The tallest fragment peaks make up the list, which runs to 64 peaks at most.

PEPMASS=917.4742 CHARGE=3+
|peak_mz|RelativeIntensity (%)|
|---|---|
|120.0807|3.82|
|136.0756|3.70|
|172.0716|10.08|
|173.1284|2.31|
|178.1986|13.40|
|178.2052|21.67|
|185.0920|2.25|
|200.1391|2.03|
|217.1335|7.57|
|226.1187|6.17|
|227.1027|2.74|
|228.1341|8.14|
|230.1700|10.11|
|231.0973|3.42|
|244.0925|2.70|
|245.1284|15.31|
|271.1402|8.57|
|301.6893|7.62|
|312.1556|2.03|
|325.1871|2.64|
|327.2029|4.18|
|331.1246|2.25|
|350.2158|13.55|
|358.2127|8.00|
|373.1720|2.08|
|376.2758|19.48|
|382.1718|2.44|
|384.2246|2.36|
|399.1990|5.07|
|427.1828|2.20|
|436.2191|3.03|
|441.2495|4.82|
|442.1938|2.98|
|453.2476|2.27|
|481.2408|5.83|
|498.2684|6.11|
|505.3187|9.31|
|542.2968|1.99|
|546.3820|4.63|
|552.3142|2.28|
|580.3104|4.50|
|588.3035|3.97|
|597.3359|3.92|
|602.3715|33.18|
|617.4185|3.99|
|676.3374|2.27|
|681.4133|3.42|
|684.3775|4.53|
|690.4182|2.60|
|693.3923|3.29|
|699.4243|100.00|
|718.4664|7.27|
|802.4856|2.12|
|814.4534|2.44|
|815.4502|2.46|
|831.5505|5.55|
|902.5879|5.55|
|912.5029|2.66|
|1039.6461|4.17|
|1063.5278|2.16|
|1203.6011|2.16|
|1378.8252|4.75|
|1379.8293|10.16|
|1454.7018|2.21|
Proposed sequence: GNVQVVIPFLTESYSSSQDPPEK(tmt) (prob. 0.99)
Modified residues: a TMT 6/10/11-plex tag on K23; Intensity explained: 71%; Bond coverage: 11 of 22; From protein: Ubiquitin-like modifier-activating enzyme 1 (Uba1, Q02053); Protein positions: 605-627; Taxon: Mus musculus; Residues the ladder does not order: G1-N2, I7-Y14, S15-Q18
Explained peaks:
699.4243	y4
602.3715	y3
376.2758	y1
245.1284	PF internal
350.2158	y4(2+)
230.1700	whole tag
172.0716	b2
505.3187	y2
271.1402	b3
228.1341	VQ internal
358.2127	IPF internal
301.6893	y3(2+)
217.1335	PF-28 internal
498.2684	b5
481.2408	b5-17
399.1990	b4
441.2495	NVQV internal
580.3104	b6-17
327.2029	VQV internal
588.3035	PFLTE internal
597.3359	b6
120.0807	imm F
136.0756	imm Y
231.0973	TE internal
681.4133	y4-18
693.3923	b7-17
227.1027	PE internal
244.0925	QD internal
815.4502	y5+i
382.1718	b4-17
814.4534	y5
331.1246	SQD internal
1203.6011	y9
200.1391	VQ-28 internal

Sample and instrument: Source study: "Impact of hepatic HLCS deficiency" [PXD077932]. The sample under study is from Mus musculus. Recorded for this sample: run type: fraction series; material: liver; genotype: Hlcs floxed; time: 24 h fasted; tmt mix: eGFP-injected control and iCre-injected Hlcs liver knockout; fraction: 2. The digesting enzyme was trypsin. Data were collected with HCD fragmentation on Orbitrap Fusion Lumos.